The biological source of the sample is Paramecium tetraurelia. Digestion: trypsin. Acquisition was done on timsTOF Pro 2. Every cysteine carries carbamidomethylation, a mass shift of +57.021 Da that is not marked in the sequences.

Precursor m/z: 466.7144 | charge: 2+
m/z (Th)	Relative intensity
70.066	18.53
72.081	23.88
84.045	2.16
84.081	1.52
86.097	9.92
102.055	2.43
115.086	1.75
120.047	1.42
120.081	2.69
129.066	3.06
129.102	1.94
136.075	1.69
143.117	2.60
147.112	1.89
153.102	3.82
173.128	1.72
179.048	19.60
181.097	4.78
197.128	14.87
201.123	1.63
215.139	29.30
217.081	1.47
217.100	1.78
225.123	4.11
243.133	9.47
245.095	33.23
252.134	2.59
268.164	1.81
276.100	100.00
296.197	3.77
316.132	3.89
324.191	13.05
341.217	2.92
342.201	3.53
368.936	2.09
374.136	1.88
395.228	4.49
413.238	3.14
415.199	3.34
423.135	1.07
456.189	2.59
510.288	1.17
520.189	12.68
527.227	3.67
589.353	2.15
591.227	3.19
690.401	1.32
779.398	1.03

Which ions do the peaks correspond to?
70.066 [P immonium]; 72.081 [V immonium]; 84.045 [E-H2O immonium]; 86.097 [L/I immonium]; 102.055 [a1]; 179.048 [y1]; 215.139 [a2]; 217.100 [int. PM(ox)-CO]; 225.123 [b2-H2O]; 243.133 [b2]; 245.095 [int. PM(ox)]; 268.164 [int. VAP]; 276.100 [y2]; 316.132 [int. APM(ox)]; 324.191 [b3-H2O]; 342.201 [b3]; 395.228 [b4-H2O]; 413.238 [b4]; 415.199 [int. VAPM(ox)]; 423.135 [y3]; 456.189 [y4-CH4SO]; 510.288 [b5]; 520.189 [y4]; 527.227 [y5-CH4SO]; 591.227 [y5]

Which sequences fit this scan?
1. EIVAPM(ox)PC, probability 99%

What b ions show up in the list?
b2, b3, b4 and b5.